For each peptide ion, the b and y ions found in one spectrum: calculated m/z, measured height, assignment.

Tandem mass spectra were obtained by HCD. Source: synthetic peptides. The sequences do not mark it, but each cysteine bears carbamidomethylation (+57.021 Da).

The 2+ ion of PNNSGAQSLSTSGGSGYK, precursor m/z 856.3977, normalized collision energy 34
147.1128 23 y1
212.1030 99 b2
310.1761 14 y2
326.1459 65 b3
367.1976 18 y3
413.1779 25 b4
511.2511 18 y5
541.2365 19 b6
568.2725 44 y6
655.3046 50 y7
669.2951 14 b7
756.3522 50 y8
843.3843 100 y9
956.4683 64 y10
1043.5004 82 y11
1171.5590 43 y12
1242.5961 15 y13
1299.6176 45 y14
1386.6495 31 y15

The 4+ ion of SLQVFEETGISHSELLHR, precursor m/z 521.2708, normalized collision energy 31
175.1190 22 y1
201.1234 54 b2
312.1779 13 y2
329.1819 49 b3
425.2619 8 y3
428.2504 23 b4
489.7594 70 y8^2
538.3460 10 y4
552.2776 12 y14^3
574.8122 85 y10^2
575.3188 69 b5
625.3360 100 y11^2
667.3886 17 y5
689.8573 53 y12^2
827.9128 58 y14^2
978.5115 32 y8

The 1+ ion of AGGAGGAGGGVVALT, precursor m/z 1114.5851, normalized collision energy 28
186.0873 1 b3
233.1496 1 y2
257.1244 2 b4
304.1867 1 y3
314.1459 2 b5
371.1674 8 b6
403.2551 3 y4
442.2045 16 b7
499.2259 7 b8
502.3235 1 y5
556.2474 9 b9
559.3450 1 y6
613.2689 25 b10
616.3665 2 y7
673.3879 9 y8
712.3373 100 b11
744.4250 4 y9
801.4465 3 y10
811.4057 95 b12
858.4680 7 y11
882.4428 77 b13
929.5051 2 y12
986.5266 4 y13
995.5269 60 b14

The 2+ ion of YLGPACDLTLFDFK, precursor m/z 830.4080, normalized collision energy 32
147.1128 27 y1
277.1547 45 b2
294.1812 100 y2
334.1761 18 b3
409.2082 45 y3
431.2289 2 b4
502.2660 2 b5
556.2766 52 y4
579.7786 4 y9^2
662.2966 2 b6
663.8235 85 y11^2
669.3607 40 y5
692.3343 50 y12^2
748.8763 5 y13^2
770.4083 55 y6
777.3236 2 b7
883.4924 42 y7
890.4077 3 b8
991.4553 1 b9
998.5193 51 y8
1104.5394 1 b10
1158.5499 72 y9
1229.5870 49 y10
1326.6399 23 y11
1366.6348 4 b12
1383.6613 64 y12
1496.7454 1 y13

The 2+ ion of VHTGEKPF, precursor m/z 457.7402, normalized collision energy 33
237.1346 100 b2
263.1390 90 y2
338.1823 9 b3
375.2007 2 b7^2
391.2340 10 y3
395.2037 1 b4
408.2060 19 y7^2
520.2766 1 y4
524.2463 4 b5
577.2980 6 y5
652.3413 2 b6
678.3457 13 y6
815.4046 2 y7